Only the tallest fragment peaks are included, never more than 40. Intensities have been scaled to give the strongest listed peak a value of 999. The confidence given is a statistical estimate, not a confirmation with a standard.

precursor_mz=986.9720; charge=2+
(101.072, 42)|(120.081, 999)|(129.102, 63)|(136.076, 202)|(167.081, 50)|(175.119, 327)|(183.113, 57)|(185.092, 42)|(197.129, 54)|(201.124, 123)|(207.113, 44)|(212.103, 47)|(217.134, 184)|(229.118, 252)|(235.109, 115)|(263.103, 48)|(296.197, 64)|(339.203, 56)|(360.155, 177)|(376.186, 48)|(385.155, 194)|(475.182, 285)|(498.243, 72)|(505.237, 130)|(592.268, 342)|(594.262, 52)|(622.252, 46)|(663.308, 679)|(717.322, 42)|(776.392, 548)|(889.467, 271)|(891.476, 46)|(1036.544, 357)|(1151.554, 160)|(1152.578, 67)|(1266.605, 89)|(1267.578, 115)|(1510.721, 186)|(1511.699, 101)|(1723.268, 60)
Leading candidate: LDFSPFDDFLLASGSADR, confident, 99%
Chemical formula: C89H129N21O30
Theoretical neutral mass: 1971.9214 Da
Error: +4.1 ppm
Bonds covered: 11 of 17
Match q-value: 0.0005
Observed mass: 1971.929 Da
Cleavage: one end was not made by the enzyme
Order taken from the database: L1-D2, P5-F6, G14-D17
Explained peaks: 175.119 (y(1)), 505.237 (y(5)), 592.268 (y(6)), 663.308 (y(7)), 776.392 (y(8)), 889.467 (y(9)), 1036.544 (y(10)), 1266.605 (y(12)), 1510.721 (y(14)), 229.118 (b(2)), 376.186 (b(3)), 201.124 (a(2)), 167.081 (int(SP-H2O)), 185.092 (int(SP)), 207.113 (int(FS-CO)), 235.109 (int(FS)), 263.103 (int(DF)), 360.155 (int(PFD)), 475.182 (int(PFDD)), 622.252 (int(PFDDF)), 120.081 (imm. F)

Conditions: The sample under study is from Mus musculus. Protein digestion was performed with trypsin. Note that the instrument was Q Exactive HF.